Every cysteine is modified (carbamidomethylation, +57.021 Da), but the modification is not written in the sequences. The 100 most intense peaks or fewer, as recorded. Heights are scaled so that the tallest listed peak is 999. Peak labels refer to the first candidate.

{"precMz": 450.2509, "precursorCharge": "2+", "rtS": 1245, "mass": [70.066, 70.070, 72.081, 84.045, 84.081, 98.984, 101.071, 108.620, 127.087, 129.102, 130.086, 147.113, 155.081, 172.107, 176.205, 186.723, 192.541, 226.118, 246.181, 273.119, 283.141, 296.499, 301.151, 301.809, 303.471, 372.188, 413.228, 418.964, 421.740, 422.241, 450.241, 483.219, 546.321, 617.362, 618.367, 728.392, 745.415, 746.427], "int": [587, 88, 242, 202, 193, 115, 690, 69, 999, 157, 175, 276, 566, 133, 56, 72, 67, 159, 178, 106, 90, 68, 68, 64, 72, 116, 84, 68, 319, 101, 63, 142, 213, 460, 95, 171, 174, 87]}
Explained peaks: {"147.113": "y1", "246.181": "y2", "546.321": "y5", "617.362": "y6", "745.415": "y7", "421.740": "y8^2+", "155.081": "b2", "283.141": "b3", "129.102": "y1-H2O", "130.086": "y1-NH3", "728.392": "y7-NH3", "413.228": "y8-NH3^2+", "127.087": "a2", "226.118": "int. PQ", "273.119": "int. ASN", "301.151": "int. SNV", "372.188": "int. ASNV", "70.066": "imm P", "72.081": "imm V", "84.045": "imm Q-NH3", "84.081": "imm K-NH3", "101.071": "imm Q", "422.241": "y8^2+ 13C", "618.367": "y6 13C"}
Call: GPQASNVVK
ID confidence: 99%
Elemental formula: C38H66N12O13
Cleavages seen: 6 of 8
Taxon: Bacillus atrophaeus
Precursor neutral mass: 898.487 Da

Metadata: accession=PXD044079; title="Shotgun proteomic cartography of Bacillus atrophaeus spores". The analysed material came from Bacillus atrophaeus ATCC 9372. Experimental condition: strain: ATCC 9372; material: spores; extract: SDS-PAGE single band, trypsin digest. The proteins were cleaved with trypsin. The measurements were made on Q Exactive HF.